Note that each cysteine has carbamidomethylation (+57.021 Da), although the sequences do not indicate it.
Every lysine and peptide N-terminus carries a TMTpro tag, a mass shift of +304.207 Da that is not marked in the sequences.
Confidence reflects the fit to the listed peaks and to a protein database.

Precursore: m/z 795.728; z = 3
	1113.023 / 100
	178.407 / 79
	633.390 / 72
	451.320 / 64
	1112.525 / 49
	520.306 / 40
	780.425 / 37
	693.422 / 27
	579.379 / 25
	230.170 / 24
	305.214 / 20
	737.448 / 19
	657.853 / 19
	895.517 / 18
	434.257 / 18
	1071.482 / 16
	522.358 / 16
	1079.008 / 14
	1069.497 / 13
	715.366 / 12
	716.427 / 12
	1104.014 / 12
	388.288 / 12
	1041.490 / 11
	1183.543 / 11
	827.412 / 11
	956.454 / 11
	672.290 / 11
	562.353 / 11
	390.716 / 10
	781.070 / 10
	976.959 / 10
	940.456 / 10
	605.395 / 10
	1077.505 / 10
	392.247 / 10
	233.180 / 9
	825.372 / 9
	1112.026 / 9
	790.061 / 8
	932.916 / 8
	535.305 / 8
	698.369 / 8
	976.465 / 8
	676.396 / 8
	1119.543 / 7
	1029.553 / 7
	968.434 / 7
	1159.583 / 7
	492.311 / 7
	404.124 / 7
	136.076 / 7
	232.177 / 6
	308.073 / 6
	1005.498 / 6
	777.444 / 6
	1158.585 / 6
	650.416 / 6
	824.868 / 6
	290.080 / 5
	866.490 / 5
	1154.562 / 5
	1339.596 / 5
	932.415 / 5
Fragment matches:
633.390 y3-NH3
451.320 y1
305.214 whole tag
737.448 y4
657.853 y8++
434.257 b1
1071.482 b6
522.358 y2
715.366 y9++
827.412 b4
956.454 b5
976.959 y13++ iso1
825.372 b10++ iso1
790.061 precursor-NH3+++
932.916 b12++ iso1
535.305 b2
698.369 b3
976.465 y13++
1029.553 y6
136.076 Y immonium
650.416 y3
824.868 b10++
866.490 y5
1339.596 b8-NH3
932.415 b12++
Peptide call: ETYEEDREYESQAK, 0.99
Modified residues: only the fixed ones; Molecular formula: C90[13C]14H159N21[15N]4O38; Matched intensity: 36%; Bond coverage: 12 of 13; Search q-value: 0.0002; Protein: Heterogeneous nuclear ribonucleoprotein L-like (HNRNPLL, Q8WVV9); Position in protein: 10-23

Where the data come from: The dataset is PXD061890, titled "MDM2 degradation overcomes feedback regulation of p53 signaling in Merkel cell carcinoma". Sample source (organism): Homo sapiens. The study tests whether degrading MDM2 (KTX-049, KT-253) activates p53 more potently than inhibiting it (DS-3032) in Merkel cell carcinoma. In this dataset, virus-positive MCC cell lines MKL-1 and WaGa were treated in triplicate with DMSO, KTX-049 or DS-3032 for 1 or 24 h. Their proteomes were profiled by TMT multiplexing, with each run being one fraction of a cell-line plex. The protease here was trypsin. Instrument: Orbitrap Fusion Lumos; fragmentation: HCD.